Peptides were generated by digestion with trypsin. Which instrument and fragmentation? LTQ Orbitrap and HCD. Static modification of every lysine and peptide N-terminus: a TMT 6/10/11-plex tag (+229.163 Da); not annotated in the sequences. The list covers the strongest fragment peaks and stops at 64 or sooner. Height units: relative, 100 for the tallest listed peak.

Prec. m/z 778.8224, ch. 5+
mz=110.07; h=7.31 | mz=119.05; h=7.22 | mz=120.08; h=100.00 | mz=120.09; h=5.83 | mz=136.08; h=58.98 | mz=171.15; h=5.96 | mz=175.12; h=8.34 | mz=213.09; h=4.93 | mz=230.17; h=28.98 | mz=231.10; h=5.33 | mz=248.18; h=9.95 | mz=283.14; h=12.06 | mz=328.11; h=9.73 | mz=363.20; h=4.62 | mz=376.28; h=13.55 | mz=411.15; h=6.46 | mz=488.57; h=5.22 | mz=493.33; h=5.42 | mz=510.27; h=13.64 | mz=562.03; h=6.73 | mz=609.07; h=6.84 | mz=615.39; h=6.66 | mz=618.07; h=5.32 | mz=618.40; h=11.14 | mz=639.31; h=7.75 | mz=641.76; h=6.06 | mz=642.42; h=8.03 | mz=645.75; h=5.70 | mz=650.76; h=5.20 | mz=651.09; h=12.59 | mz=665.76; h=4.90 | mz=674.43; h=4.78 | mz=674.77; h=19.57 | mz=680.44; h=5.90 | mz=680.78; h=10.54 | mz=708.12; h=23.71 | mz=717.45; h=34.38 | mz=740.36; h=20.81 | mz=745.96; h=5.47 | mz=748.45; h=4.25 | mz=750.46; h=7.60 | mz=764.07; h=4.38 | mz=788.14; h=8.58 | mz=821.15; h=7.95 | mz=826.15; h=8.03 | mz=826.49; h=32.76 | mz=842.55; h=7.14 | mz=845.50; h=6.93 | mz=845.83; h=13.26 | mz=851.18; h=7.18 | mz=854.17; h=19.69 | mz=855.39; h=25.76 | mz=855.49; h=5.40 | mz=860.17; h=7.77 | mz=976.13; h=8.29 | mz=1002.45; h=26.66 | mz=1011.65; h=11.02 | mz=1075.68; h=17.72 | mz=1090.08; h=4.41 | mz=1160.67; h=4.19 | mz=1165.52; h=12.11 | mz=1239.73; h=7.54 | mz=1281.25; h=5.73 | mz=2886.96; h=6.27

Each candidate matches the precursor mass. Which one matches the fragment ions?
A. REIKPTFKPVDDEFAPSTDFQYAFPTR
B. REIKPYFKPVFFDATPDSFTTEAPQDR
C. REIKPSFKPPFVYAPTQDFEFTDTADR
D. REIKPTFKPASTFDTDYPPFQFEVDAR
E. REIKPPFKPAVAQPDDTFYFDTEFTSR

The peptide is REIKPPFKPAVAQPDDTFYFDTEFTSR (E).

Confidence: 0.99
Peak annotations:
120.08,Imm-F
136.08,Imm-Y
717.45,b13+++
826.49,b16+++
230.17,tag ion
1002.45,y8+
855.39,y7+
740.36,y6+
674.77,b12+++
1075.68,b13++
510.27,y4+
651.09,b11+++
1165.52,y9+
618.40,b10+++ iso1
1011.65,b12++
328.11,PDD internal
788.14,b15+++
175.12,y1+
976.13,b11++
860.17,b17+++
639.31,y5+
842.55,b8++
562.03,b8+++
493.33,b4++
231.10,TE internal
618.07,b10+++
213.09,PD internal
363.20,y3+